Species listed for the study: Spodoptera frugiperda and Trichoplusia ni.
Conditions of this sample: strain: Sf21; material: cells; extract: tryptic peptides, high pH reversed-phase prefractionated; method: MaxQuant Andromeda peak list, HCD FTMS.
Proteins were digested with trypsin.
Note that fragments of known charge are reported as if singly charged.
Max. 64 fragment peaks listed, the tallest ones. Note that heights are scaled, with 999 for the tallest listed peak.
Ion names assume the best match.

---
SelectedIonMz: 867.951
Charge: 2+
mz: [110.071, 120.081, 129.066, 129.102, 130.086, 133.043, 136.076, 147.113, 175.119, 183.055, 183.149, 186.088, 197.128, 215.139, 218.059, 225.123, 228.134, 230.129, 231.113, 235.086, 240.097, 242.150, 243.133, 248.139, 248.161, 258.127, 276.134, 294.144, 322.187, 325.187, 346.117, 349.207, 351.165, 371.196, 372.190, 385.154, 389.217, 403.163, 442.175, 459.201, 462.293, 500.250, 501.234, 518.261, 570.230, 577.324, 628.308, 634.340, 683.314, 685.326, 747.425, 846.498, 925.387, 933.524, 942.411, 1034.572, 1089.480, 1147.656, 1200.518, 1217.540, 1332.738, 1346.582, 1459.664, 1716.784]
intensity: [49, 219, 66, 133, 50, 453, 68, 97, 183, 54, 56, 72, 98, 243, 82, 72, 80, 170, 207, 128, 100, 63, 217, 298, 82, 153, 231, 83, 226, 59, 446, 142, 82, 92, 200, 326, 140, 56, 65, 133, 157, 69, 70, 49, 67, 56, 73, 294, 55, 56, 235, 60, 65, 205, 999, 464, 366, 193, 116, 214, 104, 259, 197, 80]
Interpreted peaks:
y1-H2O+	129.102
y1-NH3+	130.086
Imm-C(cam)	133.043
y1+	147.113
a2+	215.139
b2-H2O+	225.123
b2+	243.133
y2+	248.161
int C[Carbamidomethyl]GQ	346.117
y3+	349.207
b3-H2O+	385.154
b3+	403.163
b4-H2O+	442.175
int LC[Carbamidomethyl]GQ	459.201
y4+	462.293
b5-H2O+	570.230
y5+	577.324
y6+	634.340
b6-H2O+	683.314
y7+	747.425
y8+	846.498
y9+	933.524
y10+	1034.572
y11+	1147.656
y13+	1332.738
Best candidate: ELC[Carbamidomethyl]GQITSVIGDLTTK [secure]
Measured neutral mass: 1733.887 Da